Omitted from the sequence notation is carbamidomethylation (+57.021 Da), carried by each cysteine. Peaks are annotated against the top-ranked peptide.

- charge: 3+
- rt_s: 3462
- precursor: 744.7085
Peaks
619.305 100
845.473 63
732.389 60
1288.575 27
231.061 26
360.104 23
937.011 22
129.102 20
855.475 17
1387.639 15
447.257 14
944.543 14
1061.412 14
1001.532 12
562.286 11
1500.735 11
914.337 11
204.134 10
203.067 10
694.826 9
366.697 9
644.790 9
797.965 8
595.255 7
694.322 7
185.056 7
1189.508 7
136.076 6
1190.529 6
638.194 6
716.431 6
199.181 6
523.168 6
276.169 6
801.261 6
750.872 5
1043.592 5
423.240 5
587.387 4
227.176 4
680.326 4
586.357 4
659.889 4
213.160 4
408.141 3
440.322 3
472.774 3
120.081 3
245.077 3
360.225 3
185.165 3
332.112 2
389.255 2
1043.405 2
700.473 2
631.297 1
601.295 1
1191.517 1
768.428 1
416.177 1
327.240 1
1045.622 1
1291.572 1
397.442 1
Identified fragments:
  204.13 y2 +GK
  360.23 y4 +GV
  447.26 y5 +S
  562.29 y6 +D
  619.31 y7 +G
  732.39 y8 +I
  366.70 y8 2+
  845.47 y9 +L
  423.24 y9 2+
  944.54 y10 +V
  472.77 y10 2+
  586.36 y12 2+ +KV
  659.89 y13 2+ +F
  716.43 y14 2+ +L
  797.97 y15 2+ +Y
  855.48 y16 2+ +D
  937.01 y17 2+ +Y
  1001.53 y18 2+ +E
  231.06 b2 +DD
  360.10 b3 +E
  523.17 b4 +Y
  638.19 b5 +D
  801.26 b6 +Y
  914.34 b7 +L
  1061.41 b8 +F
  1189.51 b9 +K
  595.26 b9 2+
  1288.58 b10 +V
  644.79 b10 2+
  1387.64 b11 +V
  694.32 b11 2+
  1500.74 b12 +L
  750.87 b12 2+
  129.10 y1-H2O
  601.30 y7-H2O
  1043.41 b8-H2O
  203.07 a2
  332.11 a3
  185.17 internal VL-CO
  199.18 internal LI-CO
  213.16 internal VL
  227.18 internal LI
  245.08 internal DE
  276.17 internal FK
  327.24 internal KVV
  389.26 internal LFK
  408.14 internal DEY
  440.32 internal KVVL
  120.08 imm. F
  136.08 imm. Y
  694.83 b11 2+ 13C
Ranking:
* DDEYDYLFKVVLIGDSGVGK 0.99
PTMs: none
Molecular formula: C102H154N22O34
Monoisotopic mass: 2231.0998 Da
Backbone bonds with an ion: 16 of 19
Order not fixed by the main ion series: G17-V18, G19-K20

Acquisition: Organism of origin: Homo sapiens. Protein cleavage by trypsin. Precursors were fragmented using HCD.